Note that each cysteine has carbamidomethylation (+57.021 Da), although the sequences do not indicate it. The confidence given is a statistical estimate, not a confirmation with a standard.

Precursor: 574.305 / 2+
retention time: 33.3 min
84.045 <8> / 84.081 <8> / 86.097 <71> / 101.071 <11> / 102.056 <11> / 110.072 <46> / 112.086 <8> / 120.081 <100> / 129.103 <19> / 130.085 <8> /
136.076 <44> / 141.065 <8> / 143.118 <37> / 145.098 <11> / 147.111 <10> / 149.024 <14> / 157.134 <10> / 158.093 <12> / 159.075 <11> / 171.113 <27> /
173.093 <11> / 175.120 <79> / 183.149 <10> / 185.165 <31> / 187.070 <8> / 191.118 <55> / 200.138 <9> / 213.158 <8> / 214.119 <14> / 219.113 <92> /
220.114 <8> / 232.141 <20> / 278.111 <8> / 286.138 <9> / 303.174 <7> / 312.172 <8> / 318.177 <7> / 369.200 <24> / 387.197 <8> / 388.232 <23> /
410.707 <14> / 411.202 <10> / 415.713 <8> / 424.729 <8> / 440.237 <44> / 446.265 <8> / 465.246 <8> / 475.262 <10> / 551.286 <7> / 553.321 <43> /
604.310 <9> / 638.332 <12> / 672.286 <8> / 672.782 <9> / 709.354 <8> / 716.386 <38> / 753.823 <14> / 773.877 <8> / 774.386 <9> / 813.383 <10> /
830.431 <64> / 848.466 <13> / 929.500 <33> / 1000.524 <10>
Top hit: FAVNYLAGHR
Chance of being right: 99%
Molecular formula: C53H78N16O13; Explained intensity: 66%; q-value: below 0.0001; Protein match: Uncharacterized protein (FRAAL2890, Q0RLS0); Location: 111-120; Protein's organism: Frankia alni; Observed mass: 1146.595 Da
What each peak is: 86.097 Imm-L/I | 110.072 Imm-H | 112.086 Imm-R-NH3 | 120.081 Imm-F | 136.076 Imm-Y | 143.118 int. AV-CO | 158.093 y1-NH3 | 171.113 int. AV | 175.120 y1 | 191.118 a2 | 214.119 int. VN | 219.113 b2 | 312.172 y2 | 318.177 b3 | 369.200 y3 | 415.713 y7++ | 440.237 y4 | 465.246 y8++ | 553.321 y5 | 716.386 y6 | 830.431 y7 | 929.500 y8 | 1000.524 y9

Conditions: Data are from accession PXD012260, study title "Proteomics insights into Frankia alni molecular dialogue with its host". Biological source: Frankia alni ACN14a. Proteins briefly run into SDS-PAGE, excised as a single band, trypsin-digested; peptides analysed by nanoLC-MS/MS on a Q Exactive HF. Sample details: strain: ACN14a. Digest: trypsin.